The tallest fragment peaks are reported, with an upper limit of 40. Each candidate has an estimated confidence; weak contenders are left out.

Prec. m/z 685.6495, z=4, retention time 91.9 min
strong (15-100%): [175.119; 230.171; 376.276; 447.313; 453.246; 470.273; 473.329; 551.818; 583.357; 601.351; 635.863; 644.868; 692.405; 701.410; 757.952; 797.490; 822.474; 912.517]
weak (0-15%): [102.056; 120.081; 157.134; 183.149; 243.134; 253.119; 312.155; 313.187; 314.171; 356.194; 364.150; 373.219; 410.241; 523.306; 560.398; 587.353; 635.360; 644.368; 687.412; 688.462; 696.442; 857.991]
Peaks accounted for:
  102.056 immonium E
  175.119 y1
  230.171 intact tag
  243.134 internal LE
  314.171 internal LEA
  356.194 y3-NH3
  373.219 y3
  453.246 y4-NH3
  470.273 y4
  523.306 b6++
  551.818 b7++
  583.357 y5
  601.351 b8++
  635.863 b9-H2O++
  644.868 b9++
  692.405 b10-H2O++
  696.442 y6
  701.410 b10++
  757.952 b11++
  797.490 y7
  822.474 b12++
  857.991 b13++
  912.517 y8
Leading candidate: [TMT6plex]-K[TMT6plex]EGNASGVSLLEALDTILPPTR (high, 99%)
Elemental formula: C115[13C]8H209N29[15N]2O38
Theoretical neutral mass: 2738.5584 Da
Precursor error: +3.8 ppm
Share of listed intensity explained: 79%
Protein: Elongation factor 1-alpha 2 (Eef1a2, P62631)
Protein's organism: Mus musculus
Order not fixed by the main ion series: K1-S6, P20-T21

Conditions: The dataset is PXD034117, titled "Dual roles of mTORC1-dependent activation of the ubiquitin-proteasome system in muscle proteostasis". Source organism: Mus musculus. Sample conditions: material: skeletal muscle. The protease here was trypsin. Spectra from Q Exactive HF.